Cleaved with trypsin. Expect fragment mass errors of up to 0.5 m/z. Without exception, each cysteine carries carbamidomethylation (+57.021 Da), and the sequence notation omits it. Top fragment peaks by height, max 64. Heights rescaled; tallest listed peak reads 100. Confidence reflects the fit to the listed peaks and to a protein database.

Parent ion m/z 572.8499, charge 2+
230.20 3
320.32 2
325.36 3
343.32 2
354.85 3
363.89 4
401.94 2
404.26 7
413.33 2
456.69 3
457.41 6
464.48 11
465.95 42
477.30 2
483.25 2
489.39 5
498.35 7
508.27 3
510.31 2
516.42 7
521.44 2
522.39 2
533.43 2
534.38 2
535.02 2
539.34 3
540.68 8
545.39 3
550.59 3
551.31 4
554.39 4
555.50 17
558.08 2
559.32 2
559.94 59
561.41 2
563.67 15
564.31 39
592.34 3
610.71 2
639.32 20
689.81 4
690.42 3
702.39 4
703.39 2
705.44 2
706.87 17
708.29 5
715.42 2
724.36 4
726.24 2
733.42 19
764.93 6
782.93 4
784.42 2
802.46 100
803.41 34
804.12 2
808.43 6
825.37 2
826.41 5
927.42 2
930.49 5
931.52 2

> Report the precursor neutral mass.
1143.685 Da = 2 × (m/z − 1.00728).

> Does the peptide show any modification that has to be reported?
None to report.

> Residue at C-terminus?
Lysine, written K.

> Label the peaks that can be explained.
592.34 = y6, 802.46 = y8 +PI, 930.49 = y9 +K, 465.95 = y9²⁺, 343.32 = b3 +LTK, 826.41 = b8, 927.42 = b9 +T, 464.48 = b9²⁺, 784.42 = y8-H2O, 808.43 = b8-H2O, 563.67 = prec-H2O²⁺, 803.41 = y8 isotope, 931.52 = y9 isotope

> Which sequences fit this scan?
LTKPITTATAK [0.99]

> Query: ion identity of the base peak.
The peak at m/z 802.46 comes from y8, that is, the last 8 residues (PITTATAK), charge 1+.

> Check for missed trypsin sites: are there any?
No missed cleavages.

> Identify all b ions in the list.
b3, b8 and b9.